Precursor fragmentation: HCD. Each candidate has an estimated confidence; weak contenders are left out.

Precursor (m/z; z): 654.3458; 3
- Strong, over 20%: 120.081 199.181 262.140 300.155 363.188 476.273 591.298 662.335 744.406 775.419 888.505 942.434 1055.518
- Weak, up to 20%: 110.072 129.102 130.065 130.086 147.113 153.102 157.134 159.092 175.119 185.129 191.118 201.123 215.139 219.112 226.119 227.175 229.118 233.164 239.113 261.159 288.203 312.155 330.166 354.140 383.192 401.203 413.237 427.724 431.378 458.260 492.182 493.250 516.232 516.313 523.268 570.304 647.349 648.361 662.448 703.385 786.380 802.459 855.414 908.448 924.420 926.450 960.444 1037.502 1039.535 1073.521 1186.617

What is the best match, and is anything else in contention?
1. FATIHTDSSLLLADITDK, confident, 99%

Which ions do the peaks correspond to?
662.34 [y6]; 120.08 [imm. F]; 775.42 [y7]; 363.19 [y3]; 591.30 [y5]; 476.27 [y4]; 1055.52 [b10-H2O]; 942.43 [b9-H2O]; 199.18 [int(LL-CO)]; 262.14 [y2]; 888.51 [y8]; 300.16 [int(LAD)]; 129.10 [y1-H2O]; 147.11 [y1]; 1073.52 [b10]; 110.07 [imm. H]; 201.12 [int(SL)]; 191.12 [a2]; 130.09 [y1-NH3]; 960.44 [b9]; 1186.62 [b11]; 227.18 [int(LL)]; 229.12 [int(DI)]; 157.13 [int(LA-CO)]; 219.11 [b2]; 786.38 [b7]; 185.13 [int(LA)]; 570.30 [b5]; 413.24 [int(LLAD)]; 354.14 [int(HTD)]; 458.26 [y4-H2O]; 401.20 [int(ADIT)]; 312.16 [int(DIT-H2O)]; 330.17 [int(DIT)]; 215.14 [int(TI)]; 239.11 [int(HT)]

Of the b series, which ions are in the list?
b2, b5, b7, b9, b10 and b11.

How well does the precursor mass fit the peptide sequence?
The m/z calculates to 654.3457, so the error is +0.1 ppm.